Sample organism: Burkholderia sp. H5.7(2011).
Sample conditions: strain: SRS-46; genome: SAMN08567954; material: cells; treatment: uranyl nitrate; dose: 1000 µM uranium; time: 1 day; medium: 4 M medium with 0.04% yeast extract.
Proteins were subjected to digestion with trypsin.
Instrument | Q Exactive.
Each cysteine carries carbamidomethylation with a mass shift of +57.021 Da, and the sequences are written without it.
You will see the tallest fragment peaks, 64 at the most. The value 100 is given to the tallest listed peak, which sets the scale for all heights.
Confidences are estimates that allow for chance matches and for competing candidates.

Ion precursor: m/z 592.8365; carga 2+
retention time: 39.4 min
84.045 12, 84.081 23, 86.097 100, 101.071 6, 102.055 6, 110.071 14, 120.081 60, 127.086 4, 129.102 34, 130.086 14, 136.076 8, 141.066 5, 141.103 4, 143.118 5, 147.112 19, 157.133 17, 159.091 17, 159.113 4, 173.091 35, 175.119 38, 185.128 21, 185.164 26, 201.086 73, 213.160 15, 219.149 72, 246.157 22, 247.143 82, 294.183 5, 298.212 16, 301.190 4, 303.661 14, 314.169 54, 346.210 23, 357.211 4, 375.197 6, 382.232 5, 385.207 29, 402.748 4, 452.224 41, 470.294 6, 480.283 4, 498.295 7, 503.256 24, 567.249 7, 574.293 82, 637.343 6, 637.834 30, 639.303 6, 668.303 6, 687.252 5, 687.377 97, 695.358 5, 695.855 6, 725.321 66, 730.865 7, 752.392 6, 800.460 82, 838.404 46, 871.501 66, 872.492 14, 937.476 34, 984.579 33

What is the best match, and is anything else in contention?
1. AELALLAQEAR: firm

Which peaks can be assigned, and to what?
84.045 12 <imm E-18>, 84.081 23 <none>, 86.097 100 <imm L/I>, 101.071 6 <imm Q>, 102.055 6 <imm E>, 110.071 14 <none>, 120.081 60 <none>, 127.086 4 <none>, 129.102 34 <none>, 130.086 14 <none>, 136.076 8 <none>, 141.066 5 <none>, 141.103 4 <none>, 143.118 5 <none>, 147.112 19 <none>, 157.133 17 <int. LA-28>, 159.091 17 <none>, 159.113 4 <none>, 173.091 35 <a2>, 175.119 38 <y1>, 185.128 21 <int. LA>, 185.164 26 <none>, 201.086 73 <b2>, 213.160 15 <none>, 219.149 72 <none>, 246.157 22 <y2>, 247.143 82 <none>, 294.183 5 <none>, 298.212 16 <int. LAL>, 301.190 4 <none>, 303.661 14 <none>, 314.169 54 <b3>, 346.210 23 <none>, 357.211 4 <a4>, 375.197 6 <y3>, 382.232 5 <none>, 385.207 29 <b4>, 402.748 4 <none>, 452.224 41 <none>, 470.294 6 <a5>, 480.283 4 <b5-18>, 498.295 7 <b5>, 503.256 24 <y4>, 567.249 7 <none>, 574.293 82 <y5>, 637.343 6 <none>, 637.834 30 <none>, 639.303 6 <none>, 668.303 6 <none>, 687.252 5 <none>, 687.377 97 <y6>, 695.358 5 <none>, 695.855 6 <none>, 725.321 66 <none>, 730.865 7 <none>, 752.392 6 <none>, 800.460 82 <y7>, 838.404 46 <none>, 871.501 66 <y8>, 872.492 14 <none>, 937.476 34 <none>, 984.579 33 <y9>